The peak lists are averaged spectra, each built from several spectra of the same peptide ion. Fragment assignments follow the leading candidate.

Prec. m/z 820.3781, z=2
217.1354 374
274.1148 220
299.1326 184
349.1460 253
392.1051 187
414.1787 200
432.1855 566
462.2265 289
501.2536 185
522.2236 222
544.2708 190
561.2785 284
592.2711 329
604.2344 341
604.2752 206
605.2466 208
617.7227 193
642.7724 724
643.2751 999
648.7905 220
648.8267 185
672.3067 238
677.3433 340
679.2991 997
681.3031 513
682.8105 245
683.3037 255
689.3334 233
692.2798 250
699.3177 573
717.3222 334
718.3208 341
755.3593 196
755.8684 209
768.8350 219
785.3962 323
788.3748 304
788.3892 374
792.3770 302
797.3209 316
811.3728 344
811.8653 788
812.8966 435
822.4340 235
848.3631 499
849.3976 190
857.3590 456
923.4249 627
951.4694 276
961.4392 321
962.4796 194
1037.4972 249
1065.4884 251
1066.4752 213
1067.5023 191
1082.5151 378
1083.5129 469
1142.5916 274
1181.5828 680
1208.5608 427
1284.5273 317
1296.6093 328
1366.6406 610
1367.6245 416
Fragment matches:
m/z 679.2991: y6
m/z 811.8653: parent-NH3++
m/z 923.4249: y8
m/z 1366.6406: y13
m/z 699.3177: b7-H2O
m/z 432.1855: b4
m/z 848.3631: b8
m/z 1208.5608: y11
m/z 1367.6245: y13 isotope
m/z 811.3728: parent-H2O++
m/z 604.2344: b6
m/z 717.3222: b7
m/z 592.2711: y5
m/z 961.4392: b9
m/z 792.3770: y7
m/z 462.2265: y8++
m/z 274.1148: b2
m/z 605.2466: b6 isotope
m/z 414.1787: b4-H2O
Rank 1: C(cam)LASGDIMISC(cam)LGDK, very high, 99%
Modifications: carbamidomethylation on C1 and carbamidomethylation on C11 | Matched intensity: 38% | Residues the ladder does not order: C1-L2, A3-S4, G5-D6, C11-K15

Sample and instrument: This one is from Zea mays. The experiment used CID for fragmentation.